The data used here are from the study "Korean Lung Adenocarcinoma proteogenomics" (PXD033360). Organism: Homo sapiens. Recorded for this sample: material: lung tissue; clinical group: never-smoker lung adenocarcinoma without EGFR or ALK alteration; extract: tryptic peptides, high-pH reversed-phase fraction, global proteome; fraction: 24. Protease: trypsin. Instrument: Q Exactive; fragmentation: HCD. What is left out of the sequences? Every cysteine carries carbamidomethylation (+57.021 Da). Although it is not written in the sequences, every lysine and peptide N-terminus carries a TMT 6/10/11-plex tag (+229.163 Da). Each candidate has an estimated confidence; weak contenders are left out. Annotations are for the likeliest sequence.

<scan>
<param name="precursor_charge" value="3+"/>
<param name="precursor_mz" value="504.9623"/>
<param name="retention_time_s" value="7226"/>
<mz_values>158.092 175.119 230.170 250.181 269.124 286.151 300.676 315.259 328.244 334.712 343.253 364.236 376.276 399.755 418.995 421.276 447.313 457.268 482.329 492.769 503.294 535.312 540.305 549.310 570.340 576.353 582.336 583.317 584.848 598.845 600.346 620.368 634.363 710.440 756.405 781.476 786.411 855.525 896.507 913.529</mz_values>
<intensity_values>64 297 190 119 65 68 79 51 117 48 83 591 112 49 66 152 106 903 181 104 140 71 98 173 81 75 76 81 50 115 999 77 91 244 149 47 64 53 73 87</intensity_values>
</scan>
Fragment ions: 175.119 y1+; 503.294 y4+; 600.346 y5+; 300.676 y5++; 786.411 y7+; 343.253 b1+; 250.181 b2++; 364.236 b4++; 399.755 b5++; 913.529 b6+; 457.268 b6++; 549.310 b8++; 158.092 y1-NH3+; 286.151 y2-NH3+; 582.336 y5-H2O+; 583.317 y5-NH3+; 482.329 b2-NH3+; 710.440 b4-NH3+; 781.476 b5-NH3+; 896.507 b6-NH3+; 540.305 b8-H2O++; 315.259 a1+; 230.170 tag ion
Best match: LRLDADPSLQR
Reliability: 0.99
Mods: only the fixed ones; Molecular formula: C62[13C]4H114N19[15N]O20; Error: +1.8 ppm; Backbone bonds with an ion: 8 of 10; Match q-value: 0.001; Species: Homo sapiens; Neutral mass: 1511.865 Da; Stretches of unproven order: L3-D4, L9-Q10